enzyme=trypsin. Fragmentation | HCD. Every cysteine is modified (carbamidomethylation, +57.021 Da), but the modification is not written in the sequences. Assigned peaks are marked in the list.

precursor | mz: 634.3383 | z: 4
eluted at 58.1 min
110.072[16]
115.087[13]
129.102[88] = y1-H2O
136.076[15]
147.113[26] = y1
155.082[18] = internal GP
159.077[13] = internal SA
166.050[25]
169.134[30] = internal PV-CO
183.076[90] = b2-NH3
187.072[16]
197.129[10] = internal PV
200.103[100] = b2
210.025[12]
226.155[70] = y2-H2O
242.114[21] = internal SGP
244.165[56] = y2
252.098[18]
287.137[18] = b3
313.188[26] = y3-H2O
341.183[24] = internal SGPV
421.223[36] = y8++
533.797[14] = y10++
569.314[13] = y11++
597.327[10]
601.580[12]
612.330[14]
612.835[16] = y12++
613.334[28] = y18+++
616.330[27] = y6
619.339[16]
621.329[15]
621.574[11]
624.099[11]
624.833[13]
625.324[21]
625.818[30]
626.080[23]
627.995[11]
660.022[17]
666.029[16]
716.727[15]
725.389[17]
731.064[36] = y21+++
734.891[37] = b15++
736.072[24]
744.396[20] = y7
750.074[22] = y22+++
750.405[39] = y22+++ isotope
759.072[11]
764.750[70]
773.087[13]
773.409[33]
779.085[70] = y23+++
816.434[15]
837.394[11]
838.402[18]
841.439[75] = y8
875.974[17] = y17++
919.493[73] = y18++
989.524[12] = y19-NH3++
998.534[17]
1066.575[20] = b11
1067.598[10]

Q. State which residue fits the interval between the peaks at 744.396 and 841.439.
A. Observed difference: 97.043. Matching residue: proline (P). Residue mass: 97.053.

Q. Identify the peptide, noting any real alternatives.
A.
#1 AQSGPVR[Deamidated]SGPKPFSAPKPQTSPSPK (probable)

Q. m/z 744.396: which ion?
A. The signal at m/z 744.396 corresponds to y7, namely the last 7 residues (QTSPSPK), charge 1+.

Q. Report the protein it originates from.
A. Adenylyl cyclase-associated protein 1 (CAP1, Q01518), residues 288 to 312.

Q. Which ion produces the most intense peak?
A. The peak at m/z 200.103 is b2: the first 2 residues (AQ), charge 1+.

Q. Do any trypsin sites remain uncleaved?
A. Count: 0.